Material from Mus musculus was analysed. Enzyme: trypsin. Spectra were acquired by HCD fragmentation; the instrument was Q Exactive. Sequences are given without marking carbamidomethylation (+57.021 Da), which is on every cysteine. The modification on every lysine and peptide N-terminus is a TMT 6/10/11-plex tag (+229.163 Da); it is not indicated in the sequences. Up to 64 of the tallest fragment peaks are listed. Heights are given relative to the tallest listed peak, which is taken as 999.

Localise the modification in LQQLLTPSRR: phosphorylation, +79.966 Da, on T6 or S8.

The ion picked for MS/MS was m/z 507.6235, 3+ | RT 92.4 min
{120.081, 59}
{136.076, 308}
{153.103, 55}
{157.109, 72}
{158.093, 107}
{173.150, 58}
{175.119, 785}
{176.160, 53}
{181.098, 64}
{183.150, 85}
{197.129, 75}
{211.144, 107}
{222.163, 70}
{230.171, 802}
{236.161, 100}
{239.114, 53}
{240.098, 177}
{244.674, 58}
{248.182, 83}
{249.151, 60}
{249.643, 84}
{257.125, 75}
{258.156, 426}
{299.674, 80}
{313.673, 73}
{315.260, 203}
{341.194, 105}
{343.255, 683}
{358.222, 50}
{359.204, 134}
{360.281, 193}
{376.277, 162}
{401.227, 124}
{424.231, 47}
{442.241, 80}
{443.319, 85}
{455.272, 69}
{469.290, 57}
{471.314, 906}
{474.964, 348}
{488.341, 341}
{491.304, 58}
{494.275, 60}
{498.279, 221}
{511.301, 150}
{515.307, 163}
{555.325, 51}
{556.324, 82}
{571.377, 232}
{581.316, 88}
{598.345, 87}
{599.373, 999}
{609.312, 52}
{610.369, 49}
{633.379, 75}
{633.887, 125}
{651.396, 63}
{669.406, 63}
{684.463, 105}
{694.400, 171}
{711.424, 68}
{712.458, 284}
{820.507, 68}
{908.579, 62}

The site is T6, and the peptide is written LQQLLT[+79.9663]PSRR. For y4++ at 258.156 and y4 at 515.307, T6 gives a match and placement on S8 gives none.

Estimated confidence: 99%
Interpreted peaks:
  599.373 b3
  471.314 b2
  230.171 intact tag
  175.119 y1
  343.255 b1
  258.156 y4++
  474.964 parent-H3PO4+++
  712.458 b4
  571.377 a3
  498.279 y4-NH3
  315.260 a1
  515.307 y4
  401.227 y3-NH3
  158.093 y1-NH3
  684.463 a4
  341.194 internal-PSR
  598.345 y5-H3PO4
  443.319 a2
  249.643 y4-NH3++
  299.674 y5-H3PO4++
  257.125 internal-QQ
  157.109 y1-H2O
  711.424 y6-H3PO4
  908.579 b6-H3PO4
  249.151 y4-H2O++